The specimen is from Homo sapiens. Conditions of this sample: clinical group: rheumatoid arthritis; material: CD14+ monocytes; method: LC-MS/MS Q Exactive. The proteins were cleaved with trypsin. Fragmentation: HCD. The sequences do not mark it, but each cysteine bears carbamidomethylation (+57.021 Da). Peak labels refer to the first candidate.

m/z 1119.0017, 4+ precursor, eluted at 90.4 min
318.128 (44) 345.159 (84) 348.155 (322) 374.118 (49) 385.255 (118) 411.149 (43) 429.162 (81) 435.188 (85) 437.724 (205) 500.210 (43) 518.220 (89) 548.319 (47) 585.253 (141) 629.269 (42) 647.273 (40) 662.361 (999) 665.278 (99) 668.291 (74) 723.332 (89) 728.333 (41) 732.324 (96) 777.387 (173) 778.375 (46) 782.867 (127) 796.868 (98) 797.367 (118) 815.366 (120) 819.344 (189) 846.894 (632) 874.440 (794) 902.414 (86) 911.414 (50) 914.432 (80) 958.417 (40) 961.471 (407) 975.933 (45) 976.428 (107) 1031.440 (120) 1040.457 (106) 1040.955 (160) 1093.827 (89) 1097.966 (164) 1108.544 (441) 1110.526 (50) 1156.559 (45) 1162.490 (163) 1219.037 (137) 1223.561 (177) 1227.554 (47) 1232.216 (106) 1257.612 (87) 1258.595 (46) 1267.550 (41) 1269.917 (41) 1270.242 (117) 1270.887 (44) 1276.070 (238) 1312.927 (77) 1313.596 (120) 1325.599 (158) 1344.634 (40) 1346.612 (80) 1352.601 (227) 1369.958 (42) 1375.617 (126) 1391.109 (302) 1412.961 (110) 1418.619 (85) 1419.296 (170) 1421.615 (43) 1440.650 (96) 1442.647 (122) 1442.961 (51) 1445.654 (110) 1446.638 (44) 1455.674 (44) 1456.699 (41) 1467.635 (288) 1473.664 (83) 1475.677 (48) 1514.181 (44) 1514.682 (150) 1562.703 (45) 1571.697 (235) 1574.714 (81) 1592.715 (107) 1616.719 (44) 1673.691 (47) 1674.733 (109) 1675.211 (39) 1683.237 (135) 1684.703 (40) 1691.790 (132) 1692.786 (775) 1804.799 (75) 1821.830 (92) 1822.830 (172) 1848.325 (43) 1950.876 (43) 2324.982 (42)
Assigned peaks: y3 at 385.255, y4 at 548.319, y6 at 662.361, y7 at 777.387, y8 at 874.440, y8^2+ at 437.724, y9 at 961.471, y10 at 1108.544, y11 at 1223.561, y12 at 1352.601, y13 at 1467.635, y15 at 1692.786, y15^2+ at 846.894, y16 at 1821.830, y16^2+ at 911.414, y17 at 1950.876, y17^2+ at 975.933, y18^2+ at 1040.457, y19^2+ at 1097.966, y19^3+ at 732.324, y20^2+ at 1162.490, y21^2+ at 1219.037, y22^2+ at 1276.070, y23^2+ at 1325.599, y24^2+ at 1391.109, y25^2+ at 1440.650, y26^2+ at 1514.181, y29^2+ at 1683.237, y32^3+ at 1232.216, y33^3+ at 1269.917, y34^3+ at 1312.927, y35^3+ at 1346.612, y36^3+ at 1375.617, y37^3+ at 1418.619, b3 at 348.155, b4 at 435.188, b6 at 665.278, b13 at 1445.654, b13^2+ at 723.332, b14 at 1592.715, b14^2+ at 796.868, b15 at 1691.790, b16 at 1822.830, b32^2+ at 1848.325, b33^3+ at 1270.887, y12-NH3^2+ at 668.291, y16-H2O^2+ at 902.414, y18-H2O^2+ at 1031.440, y22-NH3^2+ at 1267.550, y27-NH3^2+ at 1562.703, b5-H2O at 518.220, b6-H2O at 647.273, b9-H2O at 976.428, b12-H2O at 1313.596, b14-H2O at 1574.714, b16-H2O at 1804.799, b28-NH3^2+ at 1616.719, internal-EST at 318.128, internal-MVN at 345.159, internal-EDE at 374.118, internal-PKDED at 585.253, b14^2+ isotope at 797.367, y18^2+ isotope at 1040.955, y33^3+ isotope at 1270.242, y26^2+ isotope at 1514.682
Best candidate: FAESTEISELSHNFVMVNLEDEEEPKDEDFSPDGGYIPR via the M+1 peak, moderate; or FAESTEISELSHNFVMVN[+0.9840]LEDEEEPKDEDFSPDGGYIPR, very low
From protein: Thioredoxin domain-containing protein 12 (TXNDC12, O95881) | Location: 76-114 | Taxon: Homo sapiens